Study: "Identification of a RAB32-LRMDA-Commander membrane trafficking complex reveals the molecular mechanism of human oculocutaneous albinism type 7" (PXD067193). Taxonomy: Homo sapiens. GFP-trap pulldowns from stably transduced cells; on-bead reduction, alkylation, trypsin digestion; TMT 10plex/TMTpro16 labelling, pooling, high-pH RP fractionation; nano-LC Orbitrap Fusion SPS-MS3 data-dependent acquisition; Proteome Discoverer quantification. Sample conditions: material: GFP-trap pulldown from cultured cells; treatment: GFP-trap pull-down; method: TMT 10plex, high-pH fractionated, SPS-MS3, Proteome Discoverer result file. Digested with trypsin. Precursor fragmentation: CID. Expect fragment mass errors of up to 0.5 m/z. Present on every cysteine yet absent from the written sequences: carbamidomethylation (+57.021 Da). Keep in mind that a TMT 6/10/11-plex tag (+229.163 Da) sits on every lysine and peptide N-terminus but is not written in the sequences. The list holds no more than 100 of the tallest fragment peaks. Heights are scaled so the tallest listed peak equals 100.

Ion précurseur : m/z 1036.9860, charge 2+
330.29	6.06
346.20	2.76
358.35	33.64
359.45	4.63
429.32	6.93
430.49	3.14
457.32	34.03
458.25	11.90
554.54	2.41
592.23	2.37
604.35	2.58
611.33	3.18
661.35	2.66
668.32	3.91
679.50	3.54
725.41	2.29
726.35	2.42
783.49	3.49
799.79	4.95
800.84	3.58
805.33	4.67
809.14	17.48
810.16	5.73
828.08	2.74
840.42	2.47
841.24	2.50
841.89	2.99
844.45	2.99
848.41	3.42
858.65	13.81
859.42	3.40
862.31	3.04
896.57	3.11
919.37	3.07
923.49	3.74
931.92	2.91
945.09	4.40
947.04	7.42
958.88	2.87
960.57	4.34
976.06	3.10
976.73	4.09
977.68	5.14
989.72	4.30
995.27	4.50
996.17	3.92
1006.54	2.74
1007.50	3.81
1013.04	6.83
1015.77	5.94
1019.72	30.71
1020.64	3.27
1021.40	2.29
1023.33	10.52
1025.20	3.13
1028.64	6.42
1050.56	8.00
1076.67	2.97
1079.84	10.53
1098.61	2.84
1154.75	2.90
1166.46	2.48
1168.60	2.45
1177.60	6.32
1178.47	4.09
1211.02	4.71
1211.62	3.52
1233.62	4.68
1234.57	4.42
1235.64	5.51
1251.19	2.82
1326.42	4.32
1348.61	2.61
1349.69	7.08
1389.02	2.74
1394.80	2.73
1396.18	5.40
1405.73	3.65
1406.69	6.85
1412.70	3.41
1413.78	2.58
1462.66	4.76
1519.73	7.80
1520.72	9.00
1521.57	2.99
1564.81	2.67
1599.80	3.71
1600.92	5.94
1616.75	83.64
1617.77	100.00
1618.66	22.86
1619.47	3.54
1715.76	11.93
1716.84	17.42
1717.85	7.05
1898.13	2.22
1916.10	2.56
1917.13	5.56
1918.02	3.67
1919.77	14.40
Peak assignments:
330.29  a1
346.20  y4
358.35  b1
359.45  b1 iso1
429.32  a2
457.32  b2
458.25  b2 iso1
554.54  b3
604.35  y8
661.35  y9
725.41  b6
805.33  y11
809.14  y24++
844.45  y12-H2O
858.65  y25++
862.31  y12
896.57  b9
1154.75  b13
1177.60  y17
1178.47  y17 iso1
1211.62  b14
1348.61  y20
1394.80  b17-H2O
1405.73  y21
1412.70  b17
1413.78  b17 iso1
1462.66  y22
1519.73  y23
1520.72  y23 iso1
1599.80  y24-NH3
1616.75  y24
1617.77  y24 iso1
1715.76  y25
Putative peptide: QVPGGGGGGGSGGGGGSGGGGSGGGR (prob. 0.99)
Intensity explained: 54%
Source protein: Signal recognition particle subunit SRP68 (SRP68, Q9UHB9)
Species: Homo sapiens